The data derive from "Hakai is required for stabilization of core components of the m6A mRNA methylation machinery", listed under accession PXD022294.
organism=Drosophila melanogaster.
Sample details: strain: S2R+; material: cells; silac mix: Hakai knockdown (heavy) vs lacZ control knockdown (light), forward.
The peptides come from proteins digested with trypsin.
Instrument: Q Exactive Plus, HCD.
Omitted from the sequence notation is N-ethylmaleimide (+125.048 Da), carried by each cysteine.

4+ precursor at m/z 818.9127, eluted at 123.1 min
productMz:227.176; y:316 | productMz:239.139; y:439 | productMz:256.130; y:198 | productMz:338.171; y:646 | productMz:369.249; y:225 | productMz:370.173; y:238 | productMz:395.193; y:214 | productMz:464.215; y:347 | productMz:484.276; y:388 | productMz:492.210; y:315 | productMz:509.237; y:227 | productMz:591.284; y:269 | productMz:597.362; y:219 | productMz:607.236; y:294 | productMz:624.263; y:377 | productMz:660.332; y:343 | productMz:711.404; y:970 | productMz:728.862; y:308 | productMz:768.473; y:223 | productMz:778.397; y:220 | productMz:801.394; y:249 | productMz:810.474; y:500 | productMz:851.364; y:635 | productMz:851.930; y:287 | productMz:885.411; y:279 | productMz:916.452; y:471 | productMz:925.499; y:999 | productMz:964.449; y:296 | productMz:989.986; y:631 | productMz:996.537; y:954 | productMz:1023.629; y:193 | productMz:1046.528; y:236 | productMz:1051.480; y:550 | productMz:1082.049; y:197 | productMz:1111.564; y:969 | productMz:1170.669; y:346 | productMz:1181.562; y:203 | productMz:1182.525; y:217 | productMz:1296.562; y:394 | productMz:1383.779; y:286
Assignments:
mz,ion
370.173,b6-NH3^2
591.284,b10^2
660.332,y11^2
728.862,y12^2
778.397,y13^2
851.930,y14^2
885.411,b7
916.452,y15^2
964.449,b8-H2O
989.986,y16^2
1046.528,y17^2
1082.049,y18^2
1181.562,b10
Peptide: NIYHIDEPQALFEFVHPNR(+10.01)AENIDNTR(+10.01)
Est. probability: 90%
Modified residues: a heavy SILAC label on R19 and a heavy SILAC label on R27 | Monoisotopic mass: 3271.5914 Da | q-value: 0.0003 | Observed mass: 3271.622 Da